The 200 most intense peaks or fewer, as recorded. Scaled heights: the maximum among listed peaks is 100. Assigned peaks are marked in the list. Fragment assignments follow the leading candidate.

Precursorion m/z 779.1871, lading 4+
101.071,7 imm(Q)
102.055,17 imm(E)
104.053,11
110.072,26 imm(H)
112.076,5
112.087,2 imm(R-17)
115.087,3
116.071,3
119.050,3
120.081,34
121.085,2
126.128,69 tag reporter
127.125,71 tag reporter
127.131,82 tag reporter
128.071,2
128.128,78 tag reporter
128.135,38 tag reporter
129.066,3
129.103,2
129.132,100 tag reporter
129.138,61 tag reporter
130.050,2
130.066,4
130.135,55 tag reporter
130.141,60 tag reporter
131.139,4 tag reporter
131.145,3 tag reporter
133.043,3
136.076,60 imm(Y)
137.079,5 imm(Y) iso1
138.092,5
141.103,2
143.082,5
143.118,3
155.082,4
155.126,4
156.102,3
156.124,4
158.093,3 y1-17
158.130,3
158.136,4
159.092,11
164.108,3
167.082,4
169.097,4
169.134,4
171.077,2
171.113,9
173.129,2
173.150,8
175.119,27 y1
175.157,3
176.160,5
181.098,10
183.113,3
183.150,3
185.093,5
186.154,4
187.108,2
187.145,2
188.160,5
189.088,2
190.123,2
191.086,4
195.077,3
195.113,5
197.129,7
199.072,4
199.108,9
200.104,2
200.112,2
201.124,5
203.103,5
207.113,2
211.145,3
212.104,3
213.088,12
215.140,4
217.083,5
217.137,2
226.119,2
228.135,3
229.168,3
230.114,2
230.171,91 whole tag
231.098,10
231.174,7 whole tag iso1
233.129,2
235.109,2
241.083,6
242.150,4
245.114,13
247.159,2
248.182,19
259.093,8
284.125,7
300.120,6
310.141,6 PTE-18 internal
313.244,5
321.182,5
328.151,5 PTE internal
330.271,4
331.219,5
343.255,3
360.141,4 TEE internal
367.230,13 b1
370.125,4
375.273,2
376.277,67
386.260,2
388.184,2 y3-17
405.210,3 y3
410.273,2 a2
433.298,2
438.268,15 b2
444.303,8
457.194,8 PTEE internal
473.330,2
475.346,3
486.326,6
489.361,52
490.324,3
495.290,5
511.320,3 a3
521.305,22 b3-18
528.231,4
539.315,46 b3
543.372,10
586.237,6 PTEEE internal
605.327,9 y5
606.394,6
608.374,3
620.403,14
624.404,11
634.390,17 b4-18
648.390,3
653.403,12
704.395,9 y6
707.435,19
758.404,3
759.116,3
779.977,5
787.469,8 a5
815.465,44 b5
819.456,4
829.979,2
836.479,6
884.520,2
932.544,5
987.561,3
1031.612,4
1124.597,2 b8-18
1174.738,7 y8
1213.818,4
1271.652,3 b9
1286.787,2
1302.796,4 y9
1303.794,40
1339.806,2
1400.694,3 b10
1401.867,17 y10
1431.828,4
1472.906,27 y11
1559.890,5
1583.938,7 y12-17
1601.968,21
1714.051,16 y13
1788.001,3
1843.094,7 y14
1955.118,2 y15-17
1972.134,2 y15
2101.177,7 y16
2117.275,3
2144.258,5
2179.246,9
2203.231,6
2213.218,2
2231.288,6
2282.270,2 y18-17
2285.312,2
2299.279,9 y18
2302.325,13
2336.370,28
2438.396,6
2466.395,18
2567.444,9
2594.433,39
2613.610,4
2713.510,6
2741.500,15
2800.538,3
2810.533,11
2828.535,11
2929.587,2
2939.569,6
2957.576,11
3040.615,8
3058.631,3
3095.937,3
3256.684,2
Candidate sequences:
1. [TMT6plex]-HATIYPTEEELQAVQK[TMT6plex]IVSITER: 99%
Modified residues: a TMT 6/10/11-plex tag on the N-terminus and a TMT 6/10/11-plex tag on K16 | Elemental formula: C133[13C]8H231N33[15N]2O43 | Calculated mass: 3112.7174 Da | Error: +0.6 ppm | Share of listed intensity explained: 55% | From protein: Zinc finger RNA-binding protein (ZFR, Q96KR1) | Location: 731-753 | Protein's organism: Homo sapiens | Precursor neutral mass: 3112.719 Da

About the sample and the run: The sample was prepared from Homo sapiens. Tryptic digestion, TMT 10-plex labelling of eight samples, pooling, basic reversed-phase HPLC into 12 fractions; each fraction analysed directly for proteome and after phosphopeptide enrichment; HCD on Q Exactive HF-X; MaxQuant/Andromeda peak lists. Recorded for this sample: strain: iPSC line with NKX2-1 GFP and SFTPC tdTomato reporters; material: iPSC-derived alveolar epithelial type 2 cells; genotype: doxycycline-inducible KRAS G12D in AAVS1; extract: whole proteome; tmt mix: doxycycline vs vehicle. Peptides were generated by digestion with trypsin. Which instrument? Q Exactive HF-X. These are deconvoluted peaks, so an ion of higher charge, the precursor included, can appear at its 1+ m/z.